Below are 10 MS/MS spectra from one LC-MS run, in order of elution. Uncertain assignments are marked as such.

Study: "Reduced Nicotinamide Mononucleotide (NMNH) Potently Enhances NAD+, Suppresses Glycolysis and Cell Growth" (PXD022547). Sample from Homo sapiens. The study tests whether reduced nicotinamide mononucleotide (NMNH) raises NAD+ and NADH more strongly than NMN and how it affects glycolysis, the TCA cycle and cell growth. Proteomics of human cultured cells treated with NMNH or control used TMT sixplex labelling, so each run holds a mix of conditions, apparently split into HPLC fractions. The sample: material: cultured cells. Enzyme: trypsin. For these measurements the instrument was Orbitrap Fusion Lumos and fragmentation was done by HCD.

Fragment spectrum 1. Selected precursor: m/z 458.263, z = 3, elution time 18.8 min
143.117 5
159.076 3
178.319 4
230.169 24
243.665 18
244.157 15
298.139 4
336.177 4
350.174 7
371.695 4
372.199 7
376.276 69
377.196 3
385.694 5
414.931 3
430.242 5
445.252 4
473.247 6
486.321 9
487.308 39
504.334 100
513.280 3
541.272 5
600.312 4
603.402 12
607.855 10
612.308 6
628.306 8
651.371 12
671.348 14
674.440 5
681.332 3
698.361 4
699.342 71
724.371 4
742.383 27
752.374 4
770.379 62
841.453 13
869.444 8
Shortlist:
#1 ASGRTPEAVQK[TMT6plex] [0.99]
Protein's organism: Homo sapiens
Explained peaks:
* 159.076 = b2
* 230.169 = tag ion
* 244.157 = y2-NH3^2
* 298.139 = internal PEA
* 350.174 = b7^2
* 372.199 = b4
* 376.276 = y1
* 385.694 = b8^2
* 445.252 = a5
* 473.247 = b5
* 486.321 = y2-H2O
* 487.308 = y2-NH3
* 504.334 = y2
* 603.402 = y3
* 607.855 = y9^2
* 651.371 = y10^2
* 671.348 = a7
* 674.440 = y4
* 681.332 = b7-H2O
* 699.342 = b7
* 742.383 = a8
* 752.374 = b8-H2O
* 770.379 = b8
* 841.453 = a9
* 869.444 = b9

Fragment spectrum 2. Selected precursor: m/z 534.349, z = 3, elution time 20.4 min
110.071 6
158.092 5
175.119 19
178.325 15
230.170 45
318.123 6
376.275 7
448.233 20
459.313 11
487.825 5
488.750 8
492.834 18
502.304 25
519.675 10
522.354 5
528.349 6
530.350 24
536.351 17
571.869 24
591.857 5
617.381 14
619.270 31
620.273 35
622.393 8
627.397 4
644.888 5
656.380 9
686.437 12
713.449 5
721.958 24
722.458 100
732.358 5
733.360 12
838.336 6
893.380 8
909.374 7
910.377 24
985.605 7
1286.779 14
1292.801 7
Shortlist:
#1 K[TMT6plex]TPAK[TMT6plex]SPGK[TMT6plex] [0.70]
#2 [TMT6plex]-KTPAK[TMT6plex]SPGK[TMT6plex] [0.25]
Localization is not certain.
Protein's organism: Homo sapiens
Explained peaks (first sequence):
* 230.170 = tag ion
* 376.275 = y1
* 459.313 = b2
* 487.825 = y5^2
* 492.834 = b5^2
* 528.349 = prec-H2O^3
* 530.350 = y3
* 536.351 = b6^2
* 571.869 = y7^2
* 617.381 = y4
* 622.393 = y8^2
* 627.397 = b4

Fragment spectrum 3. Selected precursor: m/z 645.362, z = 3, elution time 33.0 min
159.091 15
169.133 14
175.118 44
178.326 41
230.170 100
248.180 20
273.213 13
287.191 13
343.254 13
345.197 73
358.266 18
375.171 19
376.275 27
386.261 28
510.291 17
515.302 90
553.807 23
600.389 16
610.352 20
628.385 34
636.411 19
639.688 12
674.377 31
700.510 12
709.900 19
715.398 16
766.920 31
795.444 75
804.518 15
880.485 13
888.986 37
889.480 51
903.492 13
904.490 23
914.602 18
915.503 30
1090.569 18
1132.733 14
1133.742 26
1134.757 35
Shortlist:
#1 [TMT6plex]-N[Deamidated]K[TMT6plex]STESLQANVQR [0.99]
Protein's organism: Homo sapiens
Explained peaks:
* 175.118 = y1
* 230.170 = tag ion
* 345.197 = b1
* 510.291 = b5^2
* 553.807 = b6^2
* 610.352 = b7^2
* 639.688 = prec-NH3^3
* 674.377 = b8^2
* 709.900 = b9^2
* 766.920 = b10^2
* 795.444 = y12^2
* 880.485 = b12^2
* 915.503 = y8

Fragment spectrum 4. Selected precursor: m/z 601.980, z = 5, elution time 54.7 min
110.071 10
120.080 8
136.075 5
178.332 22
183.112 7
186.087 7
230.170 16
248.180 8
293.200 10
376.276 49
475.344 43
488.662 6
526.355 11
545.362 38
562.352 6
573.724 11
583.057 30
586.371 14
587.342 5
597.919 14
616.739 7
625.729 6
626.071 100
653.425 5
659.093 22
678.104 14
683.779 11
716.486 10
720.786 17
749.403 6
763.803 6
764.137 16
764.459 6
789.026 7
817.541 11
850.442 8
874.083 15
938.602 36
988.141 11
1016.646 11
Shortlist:
#1 [TMT6plex]-K[TMT6plex]IK[TMT6plex]HPTALGLEVGQEIQVK[TMT6plex] as its M+1 isotope [0.99]
Protein's organism: Homo sapiens
Explained peaks:
* 110.071 = H immonium
* 186.087 = internal GQ
* 230.170 = tag ion
* 376.276 = y1
* 475.344 = y2
* 488.662 = b7^3
* 526.355 = b8^3
* 545.362 = b9^3
* 583.057 = b10^3
* 586.371 = y3-NH3
* 597.919 = b4^2
* 626.071 = b11^3
* 659.093 = b12^3
* 678.104 = b13^3
* 716.486 = y4
* 720.786 = b14^3
* 763.803 = b15^3
* 764.137 = b15^3+i
* 789.026 = b8^2
* 817.541 = b9^2
* 874.083 = b10^2
* 938.602 = b11^2
* 988.141 = b12^2
* 1016.646 = b13^2

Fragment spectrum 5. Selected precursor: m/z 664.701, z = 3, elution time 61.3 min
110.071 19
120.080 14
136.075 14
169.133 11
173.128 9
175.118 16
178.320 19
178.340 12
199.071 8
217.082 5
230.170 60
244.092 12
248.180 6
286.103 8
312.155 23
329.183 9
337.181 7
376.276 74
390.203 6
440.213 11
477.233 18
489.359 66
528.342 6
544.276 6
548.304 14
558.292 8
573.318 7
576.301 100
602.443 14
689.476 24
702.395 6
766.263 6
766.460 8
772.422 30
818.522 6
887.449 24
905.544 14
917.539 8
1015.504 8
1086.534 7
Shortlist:
#1 [TMT6plex]-C[Carbamidomethyl]SVPVDQASESLLK[TMT6plex] as its M+1 isotope [0.99]
Protein's organism: Homo sapiens
Explained peaks:
* 199.071 = internal SE-H2O
* 217.082 = internal SE
* 230.170 = tag ion
* 244.092 = internal DQ
* 312.155 = internal PVD
* 376.276 = y1
* 390.203 = b1
* 440.213 = internal PVDQ
* 477.233 = b2
* 489.359 = y2
* 548.304 = a3
* 558.292 = b3-H2O
* 576.301 = b3
* 602.443 = y3
* 689.476 = y4
* 772.422 = b5
* 818.522 = y5
* 887.449 = b6
* 905.544 = y6
* 1015.504 = b7
* 1086.534 = b8

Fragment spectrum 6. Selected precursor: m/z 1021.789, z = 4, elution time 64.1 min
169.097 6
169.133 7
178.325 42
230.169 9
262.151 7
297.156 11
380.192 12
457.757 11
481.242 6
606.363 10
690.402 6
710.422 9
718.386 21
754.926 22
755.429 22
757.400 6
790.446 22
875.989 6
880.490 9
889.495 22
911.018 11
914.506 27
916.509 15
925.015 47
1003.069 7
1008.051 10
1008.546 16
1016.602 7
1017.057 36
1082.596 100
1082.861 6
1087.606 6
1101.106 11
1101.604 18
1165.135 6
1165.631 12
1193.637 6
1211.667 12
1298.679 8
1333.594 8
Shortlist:
#1 RVEIQMPK[TMT6plex]PAEAPTAPSPAQTLENSEPAPVSQLQSR [0.90]
Protein's organism: Homo sapiens
Explained peaks:
* 169.097 = internal PA
* 230.169 = tag ion
* 262.151 = y2
* 297.156 = internal PAQ
* 457.757 = y8^2
* 481.242 = internal PSPAQ
* 606.363 = b8^2
* 690.402 = b10^2
* 718.386 = y6
* 754.926 = b11^2
* 755.429 = b11^2+i
* 757.400 = b6
* 790.446 = b12^2
* 880.490 = b14-H2O^2
* 889.495 = b14^2
* 914.506 = y8
* 916.509 = b15-NH3^2
* 925.015 = b15^2
* 1008.051 = b17-H2O^2
* 1008.546 = b17-NH3^2
* 1017.057 = b17^2
* 1082.596 = y10
* 1101.106 = b19^2
* 1101.604 = b19^2+i
* 1165.135 = b20^2
* 1165.631 = b20^2+i
* 1193.637 = y11-H2O
* 1298.679 = y12

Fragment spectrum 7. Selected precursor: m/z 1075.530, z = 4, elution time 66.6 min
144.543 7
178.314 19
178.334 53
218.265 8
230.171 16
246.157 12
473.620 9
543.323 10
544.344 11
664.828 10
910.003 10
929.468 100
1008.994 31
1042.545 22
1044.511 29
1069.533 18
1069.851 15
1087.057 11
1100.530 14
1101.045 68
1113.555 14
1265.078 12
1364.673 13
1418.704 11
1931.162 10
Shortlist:
#1 TEAGAETRSPGK[TMT6plex]AEAESDALPDDTVIESEALPSDIAAEAR [0.60]
#2 none of these [0.40]
Explained peaks:
* 230.171 = tag ion
* 246.157 = y2
* 929.468 = y9
* 1008.994 = b18^2
* 1042.545 = y10
* 1044.511 = b19^2
* 1100.530 = y30^3
* 1101.045 = b20^2
* 1364.673 = b25^2

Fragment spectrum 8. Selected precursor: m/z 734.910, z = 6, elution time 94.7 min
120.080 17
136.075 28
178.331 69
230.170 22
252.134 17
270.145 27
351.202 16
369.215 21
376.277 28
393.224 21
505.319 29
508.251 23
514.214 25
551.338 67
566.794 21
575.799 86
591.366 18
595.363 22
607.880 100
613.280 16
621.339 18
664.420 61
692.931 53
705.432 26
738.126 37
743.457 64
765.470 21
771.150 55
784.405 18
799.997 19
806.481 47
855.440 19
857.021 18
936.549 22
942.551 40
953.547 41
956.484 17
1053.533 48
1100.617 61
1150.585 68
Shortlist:
#1 [TMT6plex]-K[TMT6plex]QSLGELIGTLNAAK[TMT6plex]VPADTEVVC[Carbamidomethyl]APPTAYIDFAR as its M+1 isotope [0.99]
Protein's organism: Homo sapiens
Explained peaks:
* 120.080 = F immonium
* 136.075 = Y immonium
* 230.170 = tag ion
* 252.134 = internal PTA-H2O
* 270.145 = internal PTA
* 393.224 = y3
* 508.251 = y4
* 514.214 = internal PADTE
* 551.338 = b6^2
* 566.794 = y10-H2O^2
* 575.799 = y10^2
* 607.880 = b7^2
* 613.280 = internal PADTEV
* 621.339 = y5
* 664.420 = b8^2
* 692.931 = b9^2
* 738.126 = b15^3
* 743.457 = b10^2
* 771.150 = b16^3
* 784.405 = y6
* 799.997 = b11^2
* 855.440 = y7
* 857.021 = b12^2
* 956.484 = y8
* 1053.533 = y9
* 1150.585 = y10

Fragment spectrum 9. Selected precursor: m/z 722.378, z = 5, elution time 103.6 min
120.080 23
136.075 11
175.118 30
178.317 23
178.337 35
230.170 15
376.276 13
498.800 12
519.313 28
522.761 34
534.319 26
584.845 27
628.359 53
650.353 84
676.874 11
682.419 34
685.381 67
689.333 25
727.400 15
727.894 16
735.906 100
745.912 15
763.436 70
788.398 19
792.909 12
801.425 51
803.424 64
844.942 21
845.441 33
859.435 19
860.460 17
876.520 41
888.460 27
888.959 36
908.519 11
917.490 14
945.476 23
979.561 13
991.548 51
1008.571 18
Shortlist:
#1 AFAMIIDK[TMT6plex]LEEDINSSMTNSTAASRPPVTLR [0.90]
Protein's organism: Homo sapiens
Explained peaks:
* 120.080 = F immonium
* 175.118 = y1
* 230.170 = tag ion
* 498.800 = y9^2
* 534.319 = y10^2
* 584.845 = y11^2
* 628.359 = y12^2
* 676.874 = y13-NH3^2
* 682.419 = y6
* 685.381 = y13^2
* 727.400 = y14-NH3^2
* 735.906 = y14^2
* 745.912 = b11^2
* 792.909 = y15-NH3^2
* 801.425 = y15^2
* 803.424 = b12^2
* 844.942 = y16^2
* 845.441 = y16^2+i
* 888.460 = y17^2
* 888.959 = y17^2+i
* 908.519 = y8-NH3
* 945.476 = y18^2
* 979.561 = y9-NH3

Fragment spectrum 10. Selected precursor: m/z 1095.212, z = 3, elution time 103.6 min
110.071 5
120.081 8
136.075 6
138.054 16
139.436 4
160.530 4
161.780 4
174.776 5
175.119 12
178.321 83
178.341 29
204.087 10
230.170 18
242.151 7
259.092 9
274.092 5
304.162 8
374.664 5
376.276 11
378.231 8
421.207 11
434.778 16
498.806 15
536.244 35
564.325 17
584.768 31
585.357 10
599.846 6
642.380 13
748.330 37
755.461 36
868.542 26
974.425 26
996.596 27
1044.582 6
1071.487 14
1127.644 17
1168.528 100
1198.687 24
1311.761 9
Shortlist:
#1 [TMT6plex]-NLQGLLQMAITAGSEEP[Oxidation]DPPPEPMSEER as its M+2 isotope [0.90]
Protein's organism: Homo sapiens
Explained peaks:
* 175.119 = y1
* 230.170 = tag ion
* 242.151 = internal LQ
* 259.092 = internal EE
* 304.162 = y2
* 374.664 = y6^2
* 421.207 = internal PPPE
* 536.244 = y9^2
* 584.768 = y10^2
* 585.357 = b3
* 642.380 = b4
* 748.330 = y6
* 755.461 = b5
* 868.542 = b6
* 974.425 = y8
* 996.596 = b7
* 1071.487 = y9
* 1127.644 = b8
* 1168.528 = y10
* 1198.687 = b9
* 1311.761 = b10